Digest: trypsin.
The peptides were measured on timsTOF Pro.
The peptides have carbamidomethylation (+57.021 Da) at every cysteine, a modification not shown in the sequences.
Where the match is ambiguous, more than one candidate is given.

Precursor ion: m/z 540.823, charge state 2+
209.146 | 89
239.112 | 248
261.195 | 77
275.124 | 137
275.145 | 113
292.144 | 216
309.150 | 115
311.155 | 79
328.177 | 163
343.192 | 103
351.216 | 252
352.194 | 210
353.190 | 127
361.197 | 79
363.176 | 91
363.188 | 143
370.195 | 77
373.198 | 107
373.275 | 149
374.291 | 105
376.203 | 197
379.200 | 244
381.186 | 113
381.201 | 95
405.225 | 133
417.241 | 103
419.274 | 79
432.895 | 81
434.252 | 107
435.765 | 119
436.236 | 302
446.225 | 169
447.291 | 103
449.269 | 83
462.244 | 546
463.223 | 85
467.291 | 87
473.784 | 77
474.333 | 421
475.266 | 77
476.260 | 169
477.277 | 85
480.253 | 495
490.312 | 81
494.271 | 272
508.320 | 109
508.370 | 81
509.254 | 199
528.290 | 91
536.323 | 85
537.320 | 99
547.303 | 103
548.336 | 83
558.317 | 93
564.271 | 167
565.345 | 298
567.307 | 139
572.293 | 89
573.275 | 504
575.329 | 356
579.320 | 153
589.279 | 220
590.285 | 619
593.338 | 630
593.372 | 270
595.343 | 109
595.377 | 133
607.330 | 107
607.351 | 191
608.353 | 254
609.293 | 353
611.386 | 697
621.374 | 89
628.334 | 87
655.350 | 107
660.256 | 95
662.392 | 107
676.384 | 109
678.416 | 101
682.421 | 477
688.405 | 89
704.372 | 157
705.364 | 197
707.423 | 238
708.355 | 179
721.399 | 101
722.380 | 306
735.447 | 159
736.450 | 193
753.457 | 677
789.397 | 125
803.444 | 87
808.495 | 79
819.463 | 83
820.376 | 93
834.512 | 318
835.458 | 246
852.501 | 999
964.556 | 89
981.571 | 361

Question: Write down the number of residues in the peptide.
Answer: Length: 10 residues.

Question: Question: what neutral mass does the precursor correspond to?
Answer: Applying (m/z − 1.00728) × 2 yields 1079.631 Da.

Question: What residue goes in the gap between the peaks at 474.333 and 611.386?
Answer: Gap: 137.053 | Match: histidine (H) | Residue mass: 137.059

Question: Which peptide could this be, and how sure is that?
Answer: VEVAAHTLIK - near certain, 99%

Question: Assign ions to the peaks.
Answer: 373.275 y3+, 474.333 y4+, 611.386 y5+, 682.421 y6+, 753.457 y7+, 981.571 y9+, 607.330 b6+, 708.355 b7+, 593.372 y5-H2O+, 735.447 y7-H2O+, 834.512 y8-H2O+, 964.556 y9-NH3+, 803.444 b8-H2O+, 579.320 a6+, 352.194 internal HTL, 381.186 internal AAHT

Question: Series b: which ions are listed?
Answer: b6 and b7.

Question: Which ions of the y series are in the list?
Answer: y3, y4, y5, y6, y7 and y9.

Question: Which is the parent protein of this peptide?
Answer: Sulfhydryl oxidase (qsox1, A0A8D0CYQ7, Sander lucioperca), residues 324 to 333.

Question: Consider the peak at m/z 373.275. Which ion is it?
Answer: At m/z 373.275 the ion is y3+, which denotes the last 3 residues (LIK), charge 1+.